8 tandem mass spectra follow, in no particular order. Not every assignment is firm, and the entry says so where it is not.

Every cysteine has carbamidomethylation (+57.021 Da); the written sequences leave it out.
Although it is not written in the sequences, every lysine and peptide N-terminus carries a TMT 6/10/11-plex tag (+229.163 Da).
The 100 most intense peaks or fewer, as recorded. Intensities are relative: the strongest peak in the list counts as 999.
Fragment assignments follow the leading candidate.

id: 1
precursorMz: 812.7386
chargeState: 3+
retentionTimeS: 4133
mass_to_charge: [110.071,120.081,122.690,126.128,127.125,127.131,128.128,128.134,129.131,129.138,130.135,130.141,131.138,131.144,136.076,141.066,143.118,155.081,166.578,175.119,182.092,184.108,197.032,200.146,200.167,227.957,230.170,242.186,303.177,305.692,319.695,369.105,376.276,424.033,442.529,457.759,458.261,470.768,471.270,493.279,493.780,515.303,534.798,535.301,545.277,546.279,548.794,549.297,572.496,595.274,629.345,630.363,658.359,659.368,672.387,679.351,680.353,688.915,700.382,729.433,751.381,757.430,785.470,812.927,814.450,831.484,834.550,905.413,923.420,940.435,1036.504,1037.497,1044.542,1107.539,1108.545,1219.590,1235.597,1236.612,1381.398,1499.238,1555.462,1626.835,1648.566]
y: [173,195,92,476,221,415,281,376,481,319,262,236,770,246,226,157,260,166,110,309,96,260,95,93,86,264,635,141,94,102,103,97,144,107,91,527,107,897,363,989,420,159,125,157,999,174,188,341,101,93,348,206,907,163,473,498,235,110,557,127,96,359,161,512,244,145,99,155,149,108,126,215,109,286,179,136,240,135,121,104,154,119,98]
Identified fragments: nothing assigned
Best match: none found

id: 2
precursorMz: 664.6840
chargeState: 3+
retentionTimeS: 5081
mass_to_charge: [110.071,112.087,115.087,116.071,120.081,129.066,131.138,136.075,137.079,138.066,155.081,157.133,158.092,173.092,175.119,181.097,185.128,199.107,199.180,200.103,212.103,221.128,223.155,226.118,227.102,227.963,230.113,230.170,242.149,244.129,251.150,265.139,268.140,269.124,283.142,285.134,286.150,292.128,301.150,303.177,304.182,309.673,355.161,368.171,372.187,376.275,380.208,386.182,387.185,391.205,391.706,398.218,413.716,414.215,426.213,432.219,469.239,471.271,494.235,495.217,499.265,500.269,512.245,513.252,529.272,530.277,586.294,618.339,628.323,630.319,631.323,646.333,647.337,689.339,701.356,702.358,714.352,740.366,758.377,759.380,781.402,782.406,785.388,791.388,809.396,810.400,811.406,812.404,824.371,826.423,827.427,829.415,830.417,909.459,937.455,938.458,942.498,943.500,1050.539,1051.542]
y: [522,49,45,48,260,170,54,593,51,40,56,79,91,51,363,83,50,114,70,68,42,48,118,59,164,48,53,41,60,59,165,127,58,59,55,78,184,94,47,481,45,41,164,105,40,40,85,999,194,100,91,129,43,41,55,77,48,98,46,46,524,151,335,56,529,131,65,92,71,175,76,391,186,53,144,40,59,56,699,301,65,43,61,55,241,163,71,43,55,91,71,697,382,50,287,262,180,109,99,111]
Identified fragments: nothing assigned
Best match: not identified

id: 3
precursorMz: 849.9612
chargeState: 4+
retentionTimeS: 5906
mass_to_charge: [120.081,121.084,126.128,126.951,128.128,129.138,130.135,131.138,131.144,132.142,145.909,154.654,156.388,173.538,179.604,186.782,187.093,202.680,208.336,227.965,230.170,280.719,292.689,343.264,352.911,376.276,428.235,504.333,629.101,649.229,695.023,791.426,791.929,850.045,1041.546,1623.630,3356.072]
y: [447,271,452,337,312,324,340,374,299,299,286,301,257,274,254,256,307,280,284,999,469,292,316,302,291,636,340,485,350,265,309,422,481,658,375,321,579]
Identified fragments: nothing assigned
Best match: unassigned

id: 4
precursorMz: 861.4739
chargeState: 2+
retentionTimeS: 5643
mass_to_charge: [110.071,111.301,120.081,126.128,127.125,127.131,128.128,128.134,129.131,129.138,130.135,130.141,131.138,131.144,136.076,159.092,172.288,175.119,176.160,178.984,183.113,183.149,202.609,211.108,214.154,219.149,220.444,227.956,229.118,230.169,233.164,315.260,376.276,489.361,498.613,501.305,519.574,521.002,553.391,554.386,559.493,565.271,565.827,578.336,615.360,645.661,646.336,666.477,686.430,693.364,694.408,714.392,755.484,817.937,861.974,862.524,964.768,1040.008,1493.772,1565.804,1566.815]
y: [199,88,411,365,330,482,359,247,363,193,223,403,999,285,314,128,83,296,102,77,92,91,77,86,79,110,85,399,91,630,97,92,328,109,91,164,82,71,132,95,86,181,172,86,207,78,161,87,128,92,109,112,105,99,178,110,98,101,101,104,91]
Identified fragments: nothing assigned
Best match: not identified

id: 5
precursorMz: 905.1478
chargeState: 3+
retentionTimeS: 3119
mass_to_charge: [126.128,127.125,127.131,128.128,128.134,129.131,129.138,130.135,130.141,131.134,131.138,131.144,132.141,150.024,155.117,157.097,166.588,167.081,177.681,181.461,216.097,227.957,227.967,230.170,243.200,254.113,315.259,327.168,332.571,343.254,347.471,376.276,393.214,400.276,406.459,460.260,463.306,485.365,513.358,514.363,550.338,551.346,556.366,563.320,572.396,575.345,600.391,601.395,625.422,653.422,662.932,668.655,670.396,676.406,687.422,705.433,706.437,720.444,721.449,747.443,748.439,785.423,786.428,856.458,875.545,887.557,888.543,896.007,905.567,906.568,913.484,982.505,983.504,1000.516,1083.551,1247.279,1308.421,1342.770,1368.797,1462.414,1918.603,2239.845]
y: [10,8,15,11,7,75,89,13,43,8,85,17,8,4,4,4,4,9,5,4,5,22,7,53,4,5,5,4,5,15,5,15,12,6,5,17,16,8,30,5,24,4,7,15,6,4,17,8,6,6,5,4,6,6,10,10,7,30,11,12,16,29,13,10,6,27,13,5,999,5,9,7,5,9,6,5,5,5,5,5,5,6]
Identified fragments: b2 = 460.260; b4 = 670.396; b5 = 785.423; b6 = 856.458; b7 = 913.484; b8 = 1000.516; b8-H2O = 982.505; b9-H2O = 1083.551; tag ion = 230.170; reporter ion = 126.128; reporter ion = 127.125; reporter ion = 127.131; reporter ion = 128.128; reporter ion = 128.134; reporter ion = 129.131; reporter ion = 129.138; reporter ion = 130.135; reporter ion = 130.141; reporter ion = 131.134; reporter ion = 131.138; reporter ion = 131.144; reporter ion 13C = 132.141; b5 13C = 786.428; b8-H2O 13C = 983.504
Best match: TEPLDAGSTPSSPPTKPVTAQSS (prob. 90%)

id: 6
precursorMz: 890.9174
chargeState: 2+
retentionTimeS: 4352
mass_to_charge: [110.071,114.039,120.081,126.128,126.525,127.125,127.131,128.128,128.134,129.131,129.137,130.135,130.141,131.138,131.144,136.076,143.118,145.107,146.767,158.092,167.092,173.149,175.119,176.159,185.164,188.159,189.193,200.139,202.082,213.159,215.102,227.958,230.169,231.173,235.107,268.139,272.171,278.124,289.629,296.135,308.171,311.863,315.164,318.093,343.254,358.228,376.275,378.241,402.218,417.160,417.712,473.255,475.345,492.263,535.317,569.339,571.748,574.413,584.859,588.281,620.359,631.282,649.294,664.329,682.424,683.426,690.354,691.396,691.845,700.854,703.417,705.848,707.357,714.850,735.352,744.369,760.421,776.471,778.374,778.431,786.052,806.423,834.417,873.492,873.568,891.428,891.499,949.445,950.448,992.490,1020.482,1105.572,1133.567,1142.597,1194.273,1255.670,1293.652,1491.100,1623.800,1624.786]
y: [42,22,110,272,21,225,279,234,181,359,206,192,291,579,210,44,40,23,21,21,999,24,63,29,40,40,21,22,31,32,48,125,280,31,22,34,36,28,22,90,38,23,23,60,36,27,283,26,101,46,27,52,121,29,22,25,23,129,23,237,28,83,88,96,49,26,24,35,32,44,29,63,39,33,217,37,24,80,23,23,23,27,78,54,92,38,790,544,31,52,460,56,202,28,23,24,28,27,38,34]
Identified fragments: nothing assigned
Best match: unidentified

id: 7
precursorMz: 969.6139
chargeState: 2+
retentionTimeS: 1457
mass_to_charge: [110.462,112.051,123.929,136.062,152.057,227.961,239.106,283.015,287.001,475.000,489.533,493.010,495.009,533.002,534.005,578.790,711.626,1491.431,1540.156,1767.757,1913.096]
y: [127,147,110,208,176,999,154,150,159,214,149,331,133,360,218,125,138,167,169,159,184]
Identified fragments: nothing assigned
Best match: no peptide assigned

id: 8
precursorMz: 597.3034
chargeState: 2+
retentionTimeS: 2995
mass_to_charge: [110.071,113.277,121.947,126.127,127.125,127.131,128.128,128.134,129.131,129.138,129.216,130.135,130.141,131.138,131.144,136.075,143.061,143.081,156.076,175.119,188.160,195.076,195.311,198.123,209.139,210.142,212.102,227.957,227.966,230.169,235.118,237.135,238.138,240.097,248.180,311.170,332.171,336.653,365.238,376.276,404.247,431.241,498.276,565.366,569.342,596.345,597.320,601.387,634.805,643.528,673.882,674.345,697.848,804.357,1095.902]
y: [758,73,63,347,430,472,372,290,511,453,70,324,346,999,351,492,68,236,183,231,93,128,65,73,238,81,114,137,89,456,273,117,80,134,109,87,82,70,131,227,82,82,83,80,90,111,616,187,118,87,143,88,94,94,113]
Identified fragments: nothing assigned
Best match: unidentified

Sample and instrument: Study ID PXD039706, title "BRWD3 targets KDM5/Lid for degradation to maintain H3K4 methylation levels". In terms of species, the sample is from Drosophila melanogaster. For digestion, trypsin was used. Instrument and fragmentation method: Orbitrap Fusion, HCD.